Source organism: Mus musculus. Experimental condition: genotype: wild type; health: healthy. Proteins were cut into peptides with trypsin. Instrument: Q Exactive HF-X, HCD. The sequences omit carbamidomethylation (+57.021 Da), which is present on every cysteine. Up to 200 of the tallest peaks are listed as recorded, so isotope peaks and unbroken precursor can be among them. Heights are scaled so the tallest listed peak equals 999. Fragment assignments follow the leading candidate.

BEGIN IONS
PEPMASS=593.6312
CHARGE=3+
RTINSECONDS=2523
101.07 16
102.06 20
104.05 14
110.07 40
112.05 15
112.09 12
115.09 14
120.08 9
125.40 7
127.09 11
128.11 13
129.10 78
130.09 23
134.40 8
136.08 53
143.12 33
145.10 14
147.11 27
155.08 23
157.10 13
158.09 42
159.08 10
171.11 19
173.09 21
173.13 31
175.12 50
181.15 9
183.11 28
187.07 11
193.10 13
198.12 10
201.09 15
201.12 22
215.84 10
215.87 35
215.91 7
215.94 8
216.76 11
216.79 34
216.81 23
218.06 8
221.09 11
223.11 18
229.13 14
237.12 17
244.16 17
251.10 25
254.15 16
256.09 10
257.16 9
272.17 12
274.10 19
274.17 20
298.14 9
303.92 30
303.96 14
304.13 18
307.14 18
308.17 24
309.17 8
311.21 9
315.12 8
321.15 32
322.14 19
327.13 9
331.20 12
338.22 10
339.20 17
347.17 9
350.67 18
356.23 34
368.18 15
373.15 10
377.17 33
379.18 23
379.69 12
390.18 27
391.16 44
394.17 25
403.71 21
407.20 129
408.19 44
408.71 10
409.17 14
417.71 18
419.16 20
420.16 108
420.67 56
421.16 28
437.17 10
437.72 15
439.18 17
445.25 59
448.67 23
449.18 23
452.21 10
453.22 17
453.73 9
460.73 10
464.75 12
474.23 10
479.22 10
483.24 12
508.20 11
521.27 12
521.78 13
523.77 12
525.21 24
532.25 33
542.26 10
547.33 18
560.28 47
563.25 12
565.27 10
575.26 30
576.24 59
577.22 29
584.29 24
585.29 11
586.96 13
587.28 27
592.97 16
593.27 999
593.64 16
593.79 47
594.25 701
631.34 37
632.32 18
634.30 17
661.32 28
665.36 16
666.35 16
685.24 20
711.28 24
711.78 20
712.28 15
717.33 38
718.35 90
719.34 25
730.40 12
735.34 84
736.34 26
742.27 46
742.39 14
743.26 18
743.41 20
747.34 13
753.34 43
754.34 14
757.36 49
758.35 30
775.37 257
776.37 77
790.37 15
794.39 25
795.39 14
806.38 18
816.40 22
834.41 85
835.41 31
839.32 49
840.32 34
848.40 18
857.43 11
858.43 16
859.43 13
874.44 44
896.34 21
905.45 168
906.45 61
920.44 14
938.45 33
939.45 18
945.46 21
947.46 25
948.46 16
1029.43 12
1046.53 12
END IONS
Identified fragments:
- y1, 175.12
- y4, 445.25
- y5, 560.28
- y6, 661.32
- y7, 718.35
- y8, 775.37
- y9, 874.44
- y9 2+, 437.72
- b2, 171.11
- b3, 308.17
- b7, 634.30
- b8, 735.34
- b8 2+, 368.18
- b9, 834.41
- b9 2+, 417.71
- b10, 905.45
- b10 2+, 453.22
- b17 2+, 753.34
- y1-NH3, 158.09
- y2-NH3, 257.16
- y5-H2O, 542.26
- y7-H2O 2+, 350.67
- y8-H2O, 757.36
- y8-H2O 2+, 379.18
- b8-H2O, 717.33
- b9-H2O, 816.40
- b9-H2O 2+, 408.71
- a2, 143.12
- int PG-CO, 127.09
- int VG-CO, 129.10
- int PG, 155.08
- int VG, 157.10
- int GT, 159.08
- int TV-CO, 173.13
- int TV-H2O, 183.11
- int TV, 201.12
- int GDT-H2O, 256.09
- int GDT, 274.10
- int PGGD, 327.13
- immonium H, 110.07
- immonium R-NH3, 112.09
- b10 2+ M+1, 453.73
- y7 M+1, 719.34
- y8 M+1, 776.37
- b9 M+1, 835.41
- b10 M+1, 906.45
Call: AVHPGGDTVAVGGTDGNVR, probability 0.99
Mods: none
Intensity explained: 29%
Cleavages seen: 13 of 18
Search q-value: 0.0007
Protein: WD repeat-containing protein 1 (Wdr1, O88342)
Residues: 452-470
Taxon: Mus musculus
Peptide ends: one end was not made by the enzyme
Residues the ladder does not order: A1-V2, P4-D7, G16-N17